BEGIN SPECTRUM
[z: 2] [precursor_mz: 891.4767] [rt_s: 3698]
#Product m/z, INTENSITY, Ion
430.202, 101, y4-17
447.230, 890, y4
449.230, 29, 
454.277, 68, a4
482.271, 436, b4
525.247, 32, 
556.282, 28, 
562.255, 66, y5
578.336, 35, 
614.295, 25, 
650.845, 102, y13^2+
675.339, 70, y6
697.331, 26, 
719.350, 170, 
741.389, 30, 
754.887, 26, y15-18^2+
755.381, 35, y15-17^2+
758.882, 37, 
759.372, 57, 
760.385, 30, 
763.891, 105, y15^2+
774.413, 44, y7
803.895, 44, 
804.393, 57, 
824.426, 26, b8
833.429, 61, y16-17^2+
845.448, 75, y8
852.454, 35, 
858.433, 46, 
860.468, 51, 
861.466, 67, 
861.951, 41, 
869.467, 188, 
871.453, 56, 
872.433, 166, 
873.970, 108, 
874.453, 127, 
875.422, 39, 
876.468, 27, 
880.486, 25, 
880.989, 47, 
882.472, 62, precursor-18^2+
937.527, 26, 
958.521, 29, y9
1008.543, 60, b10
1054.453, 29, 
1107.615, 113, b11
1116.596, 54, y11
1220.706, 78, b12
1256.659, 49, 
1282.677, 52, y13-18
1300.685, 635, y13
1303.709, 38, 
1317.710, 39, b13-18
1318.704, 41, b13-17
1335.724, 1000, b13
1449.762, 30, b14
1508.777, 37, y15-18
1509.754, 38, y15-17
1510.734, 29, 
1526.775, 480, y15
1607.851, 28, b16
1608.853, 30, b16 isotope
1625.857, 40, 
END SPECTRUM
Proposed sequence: VRPEPSGTLAVLDNTGR
P(correct): 99%
Competing matches: none in contention
Modifications: none | Elemental formula: C75H128N24O26 | Theoretical neutral mass: 1780.9432 Da | Precursor error: -2.4 ppm | Backbone bonds with an ion: 11 of 16 | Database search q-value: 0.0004 | Precursor neutral mass: 1780.939 Da | Stretches of unproven order: V1-R2, P3-E4, P5-S6, G7-T8, T15-G16

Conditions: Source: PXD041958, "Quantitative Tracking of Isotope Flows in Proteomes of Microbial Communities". Conditions of this sample: organism: acid mine drainage microbial community; material: biofilm; time: time point 0; setting: laboratory bioreactor, 40 °C, aerobic. The sample was digested using trypsin. Fragmentation: CID; instrument: LTQ Orbitrap Velos.